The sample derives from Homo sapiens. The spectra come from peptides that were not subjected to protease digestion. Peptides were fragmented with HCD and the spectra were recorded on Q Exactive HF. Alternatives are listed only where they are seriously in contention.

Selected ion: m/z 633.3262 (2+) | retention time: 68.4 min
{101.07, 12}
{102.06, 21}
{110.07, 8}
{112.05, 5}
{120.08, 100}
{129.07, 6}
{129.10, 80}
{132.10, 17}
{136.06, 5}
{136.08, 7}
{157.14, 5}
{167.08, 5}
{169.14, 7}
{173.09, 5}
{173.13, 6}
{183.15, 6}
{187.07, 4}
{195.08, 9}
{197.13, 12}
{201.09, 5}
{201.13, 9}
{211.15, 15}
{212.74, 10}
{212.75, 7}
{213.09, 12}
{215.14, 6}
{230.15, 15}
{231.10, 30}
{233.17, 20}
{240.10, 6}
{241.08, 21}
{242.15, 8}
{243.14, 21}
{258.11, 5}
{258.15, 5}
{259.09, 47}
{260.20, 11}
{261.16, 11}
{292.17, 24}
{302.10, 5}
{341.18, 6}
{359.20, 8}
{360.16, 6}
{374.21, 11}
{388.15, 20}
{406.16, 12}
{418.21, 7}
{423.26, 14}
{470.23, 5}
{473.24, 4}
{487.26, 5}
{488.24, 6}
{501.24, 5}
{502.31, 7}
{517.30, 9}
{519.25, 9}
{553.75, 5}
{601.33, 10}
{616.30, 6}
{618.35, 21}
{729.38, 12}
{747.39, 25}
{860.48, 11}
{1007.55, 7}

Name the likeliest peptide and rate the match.
EEFLETKEQL
Chance of being right: 0.99
Close rivals: none found

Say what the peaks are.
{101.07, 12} Imm-Q
{102.06, 21} a(1)
{110.07, 8} ?
{112.05, 5} ?
{120.08, 100} Imm-F
{129.07, 6} ?
{129.10, 80} ?
{132.10, 17} y(1)
{136.06, 5} ?
{136.08, 7} ?
{157.14, 5} ?
{167.08, 5} ?
{169.14, 7} ?
{173.09, 5} ?
{173.13, 6} ?
{183.15, 6} ?
{187.07, 4} ?
{195.08, 9} ?
{197.13, 12} ?
{201.09, 5} ?
{201.13, 9} ?
{211.15, 15} ?
{212.74, 10} ?
{212.75, 7} ?
{213.09, 12} ?
{215.14, 6} ?
{230.15, 15} internal TK
{231.10, 30} a(2)
{233.17, 20} internal FL-CO
{240.10, 6} internal EQ-H2O
{241.08, 21} b(2)-H2O
{242.15, 8} y(2)-H2O
{243.14, 21} y(2)-NH3
{258.11, 5} internal EQ
{258.15, 5} internal KE
{259.09, 47} b(2)
{260.20, 11} ?
{261.16, 11} internal FL
{292.17, 24} ?
{302.10, 5} ?
{341.18, 6} internal ETK-H2O
{359.20, 8} internal ETK
{360.16, 6} ?
{374.21, 11} ?
{388.15, 20} b(3)-H2O
{406.16, 12} b(3)
{418.21, 7} ?
{423.26, 14} ?
{470.23, 5} ?
{473.24, 4} ?
{487.26, 5} internal TKEQ
{488.24, 6} internal ETKE
{501.24, 5} b(4)-H2O
{502.31, 7} ?
{517.30, 9} y(4)
{519.25, 9} b(4)
{553.75, 5} ?
{601.33, 10} y(5)-NH3
{616.30, 6} ?
{618.35, 21} y(5)
{729.38, 12} y(6)-H2O
{747.39, 25} y(6)
{860.48, 11} y(7)
{1007.55, 7} y(8)

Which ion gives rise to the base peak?
The signal at m/z 120.08 is annotated Imm-F: the immonium ion of phenylalanine.

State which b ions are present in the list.
b2, b3 and b4.

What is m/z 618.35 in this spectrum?
The signal at m/z 618.35 corresponds to y(5), namely the last 5 residues (TKEQL), charge 1+.

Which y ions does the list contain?
y1, y4, y5, y6, y7 and y8.